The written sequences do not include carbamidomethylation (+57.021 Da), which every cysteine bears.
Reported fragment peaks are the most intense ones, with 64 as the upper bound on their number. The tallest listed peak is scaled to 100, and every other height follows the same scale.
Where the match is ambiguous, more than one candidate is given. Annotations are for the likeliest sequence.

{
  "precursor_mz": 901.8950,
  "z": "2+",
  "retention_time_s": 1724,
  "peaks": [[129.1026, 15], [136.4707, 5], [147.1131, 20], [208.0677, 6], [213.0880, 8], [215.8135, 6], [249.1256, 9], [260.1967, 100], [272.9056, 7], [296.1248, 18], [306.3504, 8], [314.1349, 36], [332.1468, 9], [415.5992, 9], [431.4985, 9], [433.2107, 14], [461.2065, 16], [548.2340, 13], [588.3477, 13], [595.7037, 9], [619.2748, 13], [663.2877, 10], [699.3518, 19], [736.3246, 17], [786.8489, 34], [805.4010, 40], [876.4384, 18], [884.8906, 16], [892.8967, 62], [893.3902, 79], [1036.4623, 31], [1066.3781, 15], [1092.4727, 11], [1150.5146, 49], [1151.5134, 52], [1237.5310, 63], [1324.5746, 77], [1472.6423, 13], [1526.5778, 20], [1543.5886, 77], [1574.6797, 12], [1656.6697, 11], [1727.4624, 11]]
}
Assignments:
y1 147.1131
y2 260.1967
y5 588.3477
y7 805.4010
y8 876.4384
y9 1036.4623
y10 1150.5146
y11 1237.5310
y11++ 619.2748
y12 1324.5746
y13++ 736.3246
y14++ 786.8489
b3 332.1468
b14 1543.5886
b15 1656.6697
y1-H2O 129.1026
b2-H2O 213.0880
b3-H2O 314.1349
b4-H2O 461.2065
b5-H2O 548.2340
b14-NH3 1526.5778
p-H2O++ 892.8967
p-NH3++ 893.3902
int TF 249.1256
y10 iso1 1151.5134
Sequence: ETTFSSNCAGCGRDIK
Match confidence: 99%
Modifications: only the fixed ones
Chemical formula: C71H115N23O28S2
Monoisotopic mass: 1801.7723 Da
Precursor error: +1.7 ppm
Explained intensity: 82%
Cleavages seen: 11 of 15
Stretches of unproven order: E1-T2, G10-C11, G12-D14

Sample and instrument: The sample derives from Homo sapiens. Recorded for this sample: strain: U2OS; treatment: hydroxyurea; time: 2 h; extract: His10-SUMO-2 conjugate purification (denaturing). Digestion protease: trypsin. Fragmentation type: HCD.